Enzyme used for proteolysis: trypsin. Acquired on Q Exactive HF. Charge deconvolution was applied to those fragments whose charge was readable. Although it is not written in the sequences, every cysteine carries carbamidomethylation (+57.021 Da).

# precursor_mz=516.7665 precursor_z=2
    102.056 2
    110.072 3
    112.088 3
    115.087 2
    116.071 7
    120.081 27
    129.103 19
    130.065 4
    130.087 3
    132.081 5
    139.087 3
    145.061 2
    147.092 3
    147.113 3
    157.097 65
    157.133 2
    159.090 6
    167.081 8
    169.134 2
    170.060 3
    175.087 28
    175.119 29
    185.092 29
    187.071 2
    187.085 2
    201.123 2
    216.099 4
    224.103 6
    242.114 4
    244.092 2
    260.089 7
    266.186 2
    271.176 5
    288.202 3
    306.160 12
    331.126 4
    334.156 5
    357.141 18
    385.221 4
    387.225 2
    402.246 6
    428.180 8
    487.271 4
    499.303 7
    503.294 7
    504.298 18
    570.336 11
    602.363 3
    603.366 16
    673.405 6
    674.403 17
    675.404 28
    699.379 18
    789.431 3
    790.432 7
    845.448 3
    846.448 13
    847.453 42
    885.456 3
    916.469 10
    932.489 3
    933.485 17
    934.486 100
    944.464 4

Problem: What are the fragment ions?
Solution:
y1: 175.119
y3: 402.246
y4: 499.303
y5: 570.336
y6: 699.379
y7: 885.456
b2: 334.156
y3-NH3: 385.221
a2: 306.160
imm E: 102.056
imm R-NH3: 112.088
imm F: 120.081
imm W: 159.090

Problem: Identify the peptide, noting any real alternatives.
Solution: FWEAPVQR
Conf.: confident, 99%

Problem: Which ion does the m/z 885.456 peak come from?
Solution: The signal at m/z 885.456 corresponds to y7, namely the last 7 residues (WEAPVQR), charge 1+.

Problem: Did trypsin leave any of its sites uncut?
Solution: No.

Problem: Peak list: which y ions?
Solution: y1, y3, y4, y5, y6 and y7.

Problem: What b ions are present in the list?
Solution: b2.